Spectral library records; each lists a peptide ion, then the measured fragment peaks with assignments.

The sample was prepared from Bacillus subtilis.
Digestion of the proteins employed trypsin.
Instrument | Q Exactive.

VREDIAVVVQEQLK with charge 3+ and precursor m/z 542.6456
```
101.072  9 (immonium Q),
102.055  5 (immonium E),
110.072  3,
120.081  19 (b2-17^2),
129.102  23 (y1-18),
130.086  8 (y1-17),
136.075  3,
143.117  3,
147.113  17 (y1),
157.133  2,
171.149  19 (int(VV-28)),
173.126  3,
175.118  2,
177.102  5,
187.107  16,
199.144  8 (int(VV)),
201.123  4,
215.102  3,
215.138  2,
228.133  13 (int(VQ)),
235.107  3,
242.184  3,
258.108  4 (int(QE)),
260.198  7 (y2),
293.172  3,
314.174  2 (y5-18^2),
318.098  2,
341.222  2,
357.174  3 (int(VQE)),
369.140  4,
370.246  2 (y3-18),
371.227  3 (y3-17),
372.718  2 (y6^2),
378.225  3,
386.162  3,
388.258  7 (y3),
393.707  2,
485.234  2 (int(VQEQ)),
500.244  22 (b4),
501.254  3,
517.302  17 (y4),
613.328  28 (b5),
614.323  9,
627.338  9 (y5-18),
628.336  22 (y5-17),
645.349  39 (y5),
646.360  11,
656.373  4 (a6),
684.372  100 (b6),
685.868  2 (y12^2),
686.363  4,
689.340  8,
727.397  3 (y6-17),
734.388  3,
744.422  63 (y6),
755.450  15,
783.294  4,
783.442  85 (b7),
843.494  37 (y7),
854.496  9,
882.513  30 (b8),
884.501  4,
942.556  8 (y8),
1227.960  2
```
Match confidence: confident

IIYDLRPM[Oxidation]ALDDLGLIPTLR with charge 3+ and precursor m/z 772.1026
```
102.055  12,
136.076  6 (immonium Y),
159.076  11,
159.091  4,
175.118  18 (y1),
199.179  100 (a2),
215.138  4 (int(TL)),
227.175  35 (b2),
239.096  4,
243.134  6,
272.122  31,
385.207  6,
403.228  4,
433.239  16,
469.275  4 (y4-17),
486.304  42 (y4),
491.251  10,
532.305  6,
550.268  4,
599.383  25 (y5),
603.352  10,
615.307  5,
679.305  13,
704.381  14,
705.393  4,
712.465  11 (y6),
714.381  6,
716.851  4 (b12^2),
745.365  4,
769.485  41 (y7),
770.500  19,
774.448  5 (b6),
778.368  12,
832.447  4,
873.502  16,
874.016  4,
882.559  11 (y8),
891.454  16,
903.503  18,
905.511  22 (y16^2),
906.026  26,
928.470  5,
938.262  5,
956.488  4,
963.031  4 (y17^2),
963.542  10 (b17^2),
964.024  4,
1012.558  23 (y18-64^2),
1020.507  14,
1021.497  6,
1044.559  58 (y18^2),
1045.546  38,
1067.331  17,
1101.088  10 (y19^2),
1101.573  11,
1112.615  4 (y10),
1113.636  5,
1185.579  11,
1206.531  10,
1207.565  6,
1376.641  4,
1432.707  5 (b12),
1433.684  4,
1555.741  4
```
Match confidence: confident